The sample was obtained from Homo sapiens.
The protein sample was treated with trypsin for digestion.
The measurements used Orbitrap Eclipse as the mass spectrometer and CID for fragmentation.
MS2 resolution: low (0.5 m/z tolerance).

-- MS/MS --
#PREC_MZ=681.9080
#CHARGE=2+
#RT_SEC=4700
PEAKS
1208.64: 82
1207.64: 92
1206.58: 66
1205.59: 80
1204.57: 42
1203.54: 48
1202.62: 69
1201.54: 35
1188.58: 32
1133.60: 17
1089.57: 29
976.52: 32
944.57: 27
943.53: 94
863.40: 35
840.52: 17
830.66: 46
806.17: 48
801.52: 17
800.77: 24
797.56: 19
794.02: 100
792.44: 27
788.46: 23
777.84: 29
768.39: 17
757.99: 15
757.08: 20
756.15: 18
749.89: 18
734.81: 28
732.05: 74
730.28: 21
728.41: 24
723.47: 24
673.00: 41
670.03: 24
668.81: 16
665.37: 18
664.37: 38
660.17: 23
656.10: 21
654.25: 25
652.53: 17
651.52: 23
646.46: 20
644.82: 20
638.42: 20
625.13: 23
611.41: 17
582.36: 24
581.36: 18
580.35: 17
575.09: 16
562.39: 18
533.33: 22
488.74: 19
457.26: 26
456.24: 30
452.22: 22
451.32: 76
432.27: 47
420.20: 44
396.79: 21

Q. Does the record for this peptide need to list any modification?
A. Yes. What should be reported: a TMTpro tag on the N-terminus.

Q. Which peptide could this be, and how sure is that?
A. (+304.21)-DIMQALLVR
Match confidence: 99%

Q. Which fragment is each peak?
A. b1 = 420.20, b2 = 533.33, b3 = 664.37, b3 iso1 = 665.37, parent-H2O(2+) = 673.00, b4 = 792.44, b5 = 863.40, y8 = 943.53, y8 iso1 = 944.57, b6 = 976.52, b7 = 1089.57, b8 = 1188.58